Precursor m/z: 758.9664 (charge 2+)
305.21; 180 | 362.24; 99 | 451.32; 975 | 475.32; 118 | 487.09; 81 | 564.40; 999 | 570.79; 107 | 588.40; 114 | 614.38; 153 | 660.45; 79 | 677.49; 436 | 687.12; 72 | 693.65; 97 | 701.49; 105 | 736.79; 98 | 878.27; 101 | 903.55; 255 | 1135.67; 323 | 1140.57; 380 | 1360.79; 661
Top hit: [TMTpro]-GLLLSDYK[TMTpro], confident
Elemental formula: C58[13C]14H119N11[15N]4O19; Calculated monoisotopic mass: 1515.9158 Da; Precursor mass error: +1.6 ppm; Bonds covered: 6 of 7; Protein: Probable arginine--tRNA ligase, mitochondrial (RARS2, Q5T160); Measured neutral mass: 1515.918 Da
Ion assignments:
ion	m/z
whole tag	305.21
b1	362.24
y1	451.32
b2	475.32
b3	588.40
y2	614.38
b4	701.49
b6	903.55

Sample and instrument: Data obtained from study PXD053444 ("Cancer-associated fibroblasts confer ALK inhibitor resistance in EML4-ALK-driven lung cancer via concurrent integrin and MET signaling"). The sample derives from Homo sapiens. Experimental condition: run type: fraction series; extract: whole proteome (no phospho-enrichment); tmt channels: vehicle (DMSO) or ALK inhibitor (AL1), monoculture or coculture with fibroblasts, 4 replicates each; fraction: 23. Protease used: trypsin. The instrument in this experiment was Q Exactive.